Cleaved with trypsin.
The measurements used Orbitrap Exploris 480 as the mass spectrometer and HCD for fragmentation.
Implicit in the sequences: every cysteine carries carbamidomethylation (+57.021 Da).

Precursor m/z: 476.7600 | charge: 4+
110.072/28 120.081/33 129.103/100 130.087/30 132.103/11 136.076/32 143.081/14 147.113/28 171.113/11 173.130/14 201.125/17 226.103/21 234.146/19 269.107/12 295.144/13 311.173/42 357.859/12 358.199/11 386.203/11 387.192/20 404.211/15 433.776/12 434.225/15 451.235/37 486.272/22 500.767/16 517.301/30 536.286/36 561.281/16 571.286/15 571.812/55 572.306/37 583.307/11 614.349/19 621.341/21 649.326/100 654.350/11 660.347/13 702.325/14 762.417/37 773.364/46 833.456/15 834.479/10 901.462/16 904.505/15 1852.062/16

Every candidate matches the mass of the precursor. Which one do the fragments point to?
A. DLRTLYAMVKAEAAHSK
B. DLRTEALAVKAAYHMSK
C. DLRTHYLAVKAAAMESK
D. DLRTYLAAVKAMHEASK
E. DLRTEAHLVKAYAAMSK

D. How many b and y ions match? 8 for A, 3 for B, 3 for C, 18 for D and 3 for E.

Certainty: confident
Annotation:
| m/z | ion |
|---|---|
| 110.072 | immonium H |
| 129.103 | y1-H2O |
| 130.087 | y1-NH3 |
| 136.076 | immonium Y |
| 143.081 | AA internal |
| 147.113 | y1 |
| 171.113 | AV internal |
| 201.125 | a2 |
| 234.146 | y2 |
| 269.107 | MH internal |
| 357.859 | y10+++ |
| 387.192 | y7++ |
| 434.225 | y4 |
| 451.235 | y8++ |
| 486.272 | b4 |
| 500.767 | y9++ |
| 536.286 | y10++ |
| 571.286 | y5 |
| 571.812 | y11++ |
| 621.341 | a5 |
| 649.326 | b5 |
| 702.325 | y6 |
| 762.417 | b6 |
| 773.364 | y7 |
| 833.456 | b7 |
| 901.462 | y8 |
| 904.505 | b8 |